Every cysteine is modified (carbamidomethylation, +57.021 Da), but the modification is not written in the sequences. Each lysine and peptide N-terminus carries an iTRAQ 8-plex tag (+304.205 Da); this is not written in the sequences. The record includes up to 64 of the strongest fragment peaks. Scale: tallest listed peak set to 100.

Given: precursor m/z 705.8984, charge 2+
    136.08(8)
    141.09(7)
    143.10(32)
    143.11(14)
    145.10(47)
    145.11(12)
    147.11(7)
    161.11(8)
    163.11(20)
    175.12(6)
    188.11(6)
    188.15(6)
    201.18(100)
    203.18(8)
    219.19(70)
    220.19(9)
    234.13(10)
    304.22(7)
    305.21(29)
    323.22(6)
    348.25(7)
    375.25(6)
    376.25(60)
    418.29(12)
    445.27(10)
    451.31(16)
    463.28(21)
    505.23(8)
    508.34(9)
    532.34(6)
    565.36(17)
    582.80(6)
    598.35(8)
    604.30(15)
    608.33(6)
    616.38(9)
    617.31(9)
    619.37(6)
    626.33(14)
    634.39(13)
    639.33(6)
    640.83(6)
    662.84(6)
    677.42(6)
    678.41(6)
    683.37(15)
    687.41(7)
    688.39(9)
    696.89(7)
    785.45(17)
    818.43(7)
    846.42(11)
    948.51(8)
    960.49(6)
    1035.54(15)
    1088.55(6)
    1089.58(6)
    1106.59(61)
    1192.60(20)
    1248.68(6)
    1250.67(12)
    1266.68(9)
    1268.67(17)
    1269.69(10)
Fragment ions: 451.31 y(1) +K | 508.34 y(2) +G | 565.36 y(3) +G | 785.45 y(5) +GY | 948.51 y(6) +Y | 1035.54 y(7) +S | 376.25 b(1) +A | 463.28 b(2) +S | 683.37 b(4) +YG | 846.42 b(5) +Y | 445.27 b(2)-H2O | 608.33 b(3)-H2O | 348.25 a(1) | 598.35 a(3) | 818.43 a(5) | 696.89 precursor-H2O(2+) | 136.08 Y immonium | 305.21 cleaved tag
Top candidate: ASYGYGGK (confidence 99%)
Modifications: only the fixed ones | Bond coverage: 7 of 7 | Order not shown by the fragments: none

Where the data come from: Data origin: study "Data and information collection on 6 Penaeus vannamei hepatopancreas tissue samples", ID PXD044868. Source species: Penaeus vannamei. Recorded for this sample: material: hepatopancreas; treatment: white spot syndrome virus infection; time: 12 h post infection. The peptides come from proteins digested with trypsin. Mass spectrometer: Q Exactive HF.